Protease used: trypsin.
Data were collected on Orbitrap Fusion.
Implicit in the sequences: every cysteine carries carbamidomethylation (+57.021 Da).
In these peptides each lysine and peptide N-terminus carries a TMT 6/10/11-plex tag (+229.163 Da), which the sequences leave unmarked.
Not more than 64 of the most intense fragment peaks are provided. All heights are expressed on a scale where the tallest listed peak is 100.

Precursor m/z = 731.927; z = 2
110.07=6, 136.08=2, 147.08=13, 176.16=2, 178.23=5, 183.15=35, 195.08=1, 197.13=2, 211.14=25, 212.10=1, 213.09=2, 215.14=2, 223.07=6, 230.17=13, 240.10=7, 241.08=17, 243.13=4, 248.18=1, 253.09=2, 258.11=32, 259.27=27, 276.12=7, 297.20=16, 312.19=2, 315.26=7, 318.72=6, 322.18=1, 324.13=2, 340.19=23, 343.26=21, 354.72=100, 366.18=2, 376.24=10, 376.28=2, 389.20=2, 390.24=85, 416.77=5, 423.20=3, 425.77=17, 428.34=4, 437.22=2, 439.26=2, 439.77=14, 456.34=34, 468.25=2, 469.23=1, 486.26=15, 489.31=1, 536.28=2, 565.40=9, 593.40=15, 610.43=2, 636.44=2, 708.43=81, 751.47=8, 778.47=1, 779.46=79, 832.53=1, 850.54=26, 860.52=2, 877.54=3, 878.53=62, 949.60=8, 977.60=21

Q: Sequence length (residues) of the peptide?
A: 11 residues long.

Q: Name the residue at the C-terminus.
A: Glutamine [Q].

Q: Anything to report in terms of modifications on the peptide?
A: None to report.

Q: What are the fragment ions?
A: immonium H at 110.07, y1 at 147.08, int(PL-CO) at 183.15, int(VP) at 197.13, int(PL) at 211.14, int(LE-CO) at 215.14, intact tag at 230.17, int(LE) at 243.13, int(HD) at 253.09, y2-H2O at 258.11, y2 at 276.12, a1 at 315.26, int(PLE-H2O) at 322.18, int(HDA) at 324.13, int(PLE) at 340.19, b1 at 343.26, int(LHD) at 366.18, y3 at 389.20, b5++ at 390.24, int(HDAV) at 423.20, a2 at 428.34, int(LHDA) at 437.22, int(VPLE) at 439.26, b6++ at 439.77, b2 at 456.34, y4-H2O at 468.25, y4-NH3 at 469.23, y4 at 486.26, b7++ at 489.31, a3 at 565.40, b3 at 593.40, b4 at 708.43, a5 at 751.47, b5 at 779.46, a6 at 850.54, b6-H2O at 860.52, b6 at 878.53, a7 at 949.60, b7 at 977.60

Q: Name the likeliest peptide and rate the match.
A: LLHDAVVPLEQ (confidence 99%)